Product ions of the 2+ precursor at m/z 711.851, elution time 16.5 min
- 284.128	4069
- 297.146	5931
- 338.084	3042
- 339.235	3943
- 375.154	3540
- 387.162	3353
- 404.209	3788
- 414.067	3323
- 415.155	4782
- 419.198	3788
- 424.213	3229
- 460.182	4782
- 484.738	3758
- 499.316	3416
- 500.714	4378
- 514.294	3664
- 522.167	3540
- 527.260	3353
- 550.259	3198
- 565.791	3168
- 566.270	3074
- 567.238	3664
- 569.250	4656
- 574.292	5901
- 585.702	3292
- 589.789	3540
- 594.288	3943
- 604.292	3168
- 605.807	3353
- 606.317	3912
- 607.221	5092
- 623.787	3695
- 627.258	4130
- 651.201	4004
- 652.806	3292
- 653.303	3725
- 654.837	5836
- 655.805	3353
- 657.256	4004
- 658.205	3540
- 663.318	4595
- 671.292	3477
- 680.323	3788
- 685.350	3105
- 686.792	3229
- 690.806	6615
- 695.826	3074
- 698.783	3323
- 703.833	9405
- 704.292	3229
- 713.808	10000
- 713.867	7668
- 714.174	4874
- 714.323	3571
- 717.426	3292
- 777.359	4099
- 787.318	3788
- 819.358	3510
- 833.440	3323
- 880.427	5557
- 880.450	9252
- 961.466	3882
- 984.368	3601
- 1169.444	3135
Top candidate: PDAMKPHEIQEK
Confidence: 65%
Runners-up: anything else, probability 35%
Fragment matches:
y(3)	404.21
y(7)	880.45
y(10)++	605.81
y(11)++	663.32
b(3)	284.13
b(4)	415.16
b(7)	777.36
a(4)	387.16

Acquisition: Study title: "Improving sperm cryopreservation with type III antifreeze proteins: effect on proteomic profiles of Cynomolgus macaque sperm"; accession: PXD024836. Recorded for this sample: organism: Macaca fascicularis; material: sperm. The protease here was trypsin. Measured on timsTOF Pro.